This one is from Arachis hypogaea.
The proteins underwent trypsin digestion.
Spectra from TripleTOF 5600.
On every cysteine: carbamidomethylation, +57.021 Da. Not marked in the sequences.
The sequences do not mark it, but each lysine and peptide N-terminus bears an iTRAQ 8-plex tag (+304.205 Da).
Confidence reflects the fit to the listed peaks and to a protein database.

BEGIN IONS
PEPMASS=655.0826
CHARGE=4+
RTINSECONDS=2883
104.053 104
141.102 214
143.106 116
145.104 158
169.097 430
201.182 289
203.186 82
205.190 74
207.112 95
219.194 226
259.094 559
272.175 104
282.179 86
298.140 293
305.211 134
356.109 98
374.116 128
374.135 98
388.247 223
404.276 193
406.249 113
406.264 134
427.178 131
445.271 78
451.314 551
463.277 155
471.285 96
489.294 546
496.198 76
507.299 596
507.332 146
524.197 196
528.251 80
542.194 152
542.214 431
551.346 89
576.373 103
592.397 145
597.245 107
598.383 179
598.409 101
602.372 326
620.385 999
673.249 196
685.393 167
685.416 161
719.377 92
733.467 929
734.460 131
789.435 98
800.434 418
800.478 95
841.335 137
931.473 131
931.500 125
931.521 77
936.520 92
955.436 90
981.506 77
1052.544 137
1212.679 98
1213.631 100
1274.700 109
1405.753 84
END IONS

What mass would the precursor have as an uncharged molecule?
Multiplying (m/z − 1.00728) by 4 gives a neutral mass of 2616.301 Da.

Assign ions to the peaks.
y1 (451.314), y2 (598.383), y3 (685.416), y4 (800.434), y5 (931.473), y8 (1212.679), b1 (406.264), b2 (507.299), b3 (620.385), b4 (733.467), b9 (1274.700), b2-H2O (489.294), b3-H2O (602.372), a3 (592.397), internal PA-CO (141.102), internal PA (169.097), internal LPA (282.179), internal EED (374.116), internal PAEE (427.178), imm M (104.053), whole tag (305.211)

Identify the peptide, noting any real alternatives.
TTILPAEEDMPAIMDSFK [0.99]

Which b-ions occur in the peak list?
b1, b2, b3, b4 and b9.

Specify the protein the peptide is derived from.
Aminotransferase class I/classII large domain-containing protein (Ahy_A05g025185, A0A444Z767), residues 445 to 462.

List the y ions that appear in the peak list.
y1, y2, y3, y4, y5 and y8.